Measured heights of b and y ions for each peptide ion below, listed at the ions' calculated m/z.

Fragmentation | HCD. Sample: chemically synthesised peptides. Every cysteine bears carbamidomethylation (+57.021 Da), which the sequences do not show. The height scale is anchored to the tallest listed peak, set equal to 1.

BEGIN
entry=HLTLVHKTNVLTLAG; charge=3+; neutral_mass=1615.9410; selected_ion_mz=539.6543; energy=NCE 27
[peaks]
147.0764|0.58 y2
251.1503|0.37 b2
260.1605|0.12 y3
351.2083|0.04 b6²⁺
352.1979|0.05 b3
361.2082|0.03 y4
415.2558|0.02 b7²⁺
465.2820|0.05 b4
522.8011|0.03 b9²⁺
572.3353|0.20 b10²⁺
628.8773|0.34 b11²⁺
679.4012|1.00 b12²⁺
683.9062|0.04 y13²⁺
701.4093|0.09 b6
735.9432|0.43 b13²⁺
771.4617|0.02 b14²⁺
END

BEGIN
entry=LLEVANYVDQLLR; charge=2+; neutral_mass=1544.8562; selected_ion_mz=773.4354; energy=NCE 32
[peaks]
175.1190|0.16 y1
227.1754|0.69 b2
288.2030|0.07 y2
356.2180|0.46 b3
401.2871|0.07 y3
455.2864|0.06 b4
526.3235|0.02 b5
529.3456|0.33 y4
640.3665|0.01 b6
644.3726|0.31 y5
743.4410|0.46 y6
803.4298|0.02 b7
906.5043|0.38 y7
1020.5472|0.67 y8
1091.5844|1.00 y9
1190.6528|0.46 y10
1319.6954|0.39 y11
1432.7794|0.03 y12
END

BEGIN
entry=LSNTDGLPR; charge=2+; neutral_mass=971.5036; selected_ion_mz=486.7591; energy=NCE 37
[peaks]
175.1190|0.09 y1
201.1234|0.12 b2
272.1717|0.31 y2
315.1663|0.01 b3
385.2558|0.04 y3
442.2773|1.00 y4
557.3042|0.30 y5
658.3519|0.25 y6
772.3948|0.30 y7
859.4268|0.40 y8
END

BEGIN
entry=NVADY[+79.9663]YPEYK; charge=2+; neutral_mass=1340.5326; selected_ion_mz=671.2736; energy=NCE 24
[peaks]
147.1128|0.01 y1
214.1186|0.40 b2
285.1557|0.09 b3
310.1761|0.04 y2
400.1827|0.02 b4
529.1993|0.01 y7²⁺
536.2715|0.10 y4
564.7179|0.14 y8²⁺
614.2521|0.04 y9²⁺
643.2123|0.02 b5
699.3348|0.06 y5
806.2756|0.01 b6
942.3645|0.09 y6
1057.3915|0.29 y7
1128.4286|1.00 y8
END

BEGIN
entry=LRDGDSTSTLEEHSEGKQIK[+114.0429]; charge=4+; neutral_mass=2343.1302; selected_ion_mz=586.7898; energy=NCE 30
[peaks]
261.1557|0.48 y1
270.1924|0.05 b2
279.1375|0.05 b5²⁺
322.6536|0.09 b6²⁺
373.1774|0.06 b7²⁺
374.2398|0.16 y2
442.2408|0.05 b4
471.2440|0.04 y11³⁺
520.7778|0.20 y8²⁺
557.2678|0.55 b5
585.2991|0.24 y9²⁺
644.2998|0.56 b6
649.8204|0.47 y10²⁺
687.4148|0.07 y5
706.3624|0.85 y11²⁺
745.3475|0.45 b7
756.8863|0.62 y12²⁺
800.4023|1.00 y13²⁺
832.3795|0.17 b8
850.9261|0.08 y14²⁺
903.4894|0.19 y7
933.4272|0.07 b9
1040.5483|0.06 y8
END

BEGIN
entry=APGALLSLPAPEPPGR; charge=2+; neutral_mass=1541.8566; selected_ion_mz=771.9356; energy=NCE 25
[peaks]
169.0972|0.01 b2
226.1186|0.04 b3
297.1557|0.06 b4
329.1932|0.01 y3
410.2398|0.12 b5
426.2459|0.20 y4
523.3239|0.14 b6
610.3559|0.09 b7
652.3413|0.09 y6
723.3784|0.02 y7
723.4399|0.28 b8
736.4170|0.06 y15²⁺
820.4312|1.00 y8
891.5298|0.03 b10
933.5153|0.12 y9
1020.5472|0.27 y10
1117.6252|0.06 b12
1133.6313|0.15 y11
1246.7155|0.06 y12
1374.7739|0.03 y14
END

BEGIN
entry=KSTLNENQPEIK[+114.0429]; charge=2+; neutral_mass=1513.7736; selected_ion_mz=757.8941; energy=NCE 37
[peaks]
216.1343|0.03 b2
261.1557|1.00 y1
317.1819|0.03 b3
374.2398|0.47 y2
394.2009|0.04 b7²⁺
430.2660|0.07 b4
458.2302|0.07 b8²⁺
544.3090|0.04 b5
600.3351|0.39 y4
673.3515|0.09 b6
787.3945|0.15 b7
915.4531|0.39 b8
971.4792|0.04 y7
1012.5058|0.03 b9
1141.5483|0.19 b10
1254.6324|0.06 b11
END

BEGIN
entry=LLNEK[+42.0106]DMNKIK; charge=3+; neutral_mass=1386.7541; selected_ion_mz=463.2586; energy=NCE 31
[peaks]
147.1128|0.57 y1
227.1754|0.20 b2
260.1969|0.19 y2
388.2918|0.06 y3
459.7575|0.15 y7²⁺
502.3347|0.16 y4
524.2788|0.06 y8²⁺
581.3002|1.00 y9²⁺
633.3752|0.24 y5
637.8423|0.61 y10²⁺
748.4022|0.59 y6
918.5077|0.46 y7
1047.5503|0.23 y8
1128.5718|0.06 b9
END

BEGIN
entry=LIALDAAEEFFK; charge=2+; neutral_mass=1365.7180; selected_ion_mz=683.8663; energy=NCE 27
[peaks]
147.1128|0.04 y1
227.1754|0.86 b2
294.1812|0.06 y2
298.2125|0.63 b3
411.2966|0.05 b4
441.2496|0.08 y3
526.3235|0.04 b5
535.2637|0.02 y9²⁺
570.2922|0.07 y4
570.7822|0.01 y10²⁺
597.3607|0.01 b6
627.3243|0.02 y11²⁺
699.3348|0.09 y5
770.3719|0.15 y6
841.4091|0.22 y7
956.4360|0.52 y8
1069.5200|0.29 y9
1140.5571|1.00 y10
1253.6412|0.04 y11
END

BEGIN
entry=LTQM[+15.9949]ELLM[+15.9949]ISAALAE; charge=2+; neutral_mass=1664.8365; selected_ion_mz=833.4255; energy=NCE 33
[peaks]
148.0604|0.51 y1
215.1390|0.11 b2
219.0975|0.59 y2
332.1816|0.08 y3
343.1976|0.22 b3
490.2330|0.22 b4
619.2756|0.25 b5
674.3719|0.06 y7
732.3597|0.51 b6
845.4437|0.65 b7
992.4791|1.00 b8
1105.5632|0.22 b9
1334.6694|0.10 b12
END

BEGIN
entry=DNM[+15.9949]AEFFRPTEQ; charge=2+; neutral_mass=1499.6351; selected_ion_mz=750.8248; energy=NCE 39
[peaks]
147.0764|0.43 y1
230.0771|0.82 b2
276.1190|0.09 y2
377.1125|0.89 b3
377.1667|0.06 y3
448.1497|0.11 b4
474.2195|0.58 y4
577.1923|0.04 b5
630.3206|0.52 y5
777.3890|0.62 y6
924.4574|1.00 y7
1027.4302|0.03 b8
1053.5000|0.60 y8
1124.5371|0.51 y9
END

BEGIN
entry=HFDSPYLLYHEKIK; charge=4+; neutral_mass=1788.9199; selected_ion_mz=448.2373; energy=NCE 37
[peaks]
147.1128|0.18 y1
260.1969|0.10 y2
285.1346|0.34 b2
327.7003|0.17 y5²⁺
388.2918|0.10 y3
400.1616|0.24 b3
409.2320|0.16 y6²⁺
465.7740|0.12 y7²⁺
487.1936|1.00 b4
517.3344|0.16 y4
522.3160|0.05 y8²⁺
584.2463|0.03 b5
603.8477|0.03 y9²⁺
654.3933|0.24 y5
747.3097|0.08 b6
817.4567|0.22 y6
930.5407|0.09 y7
END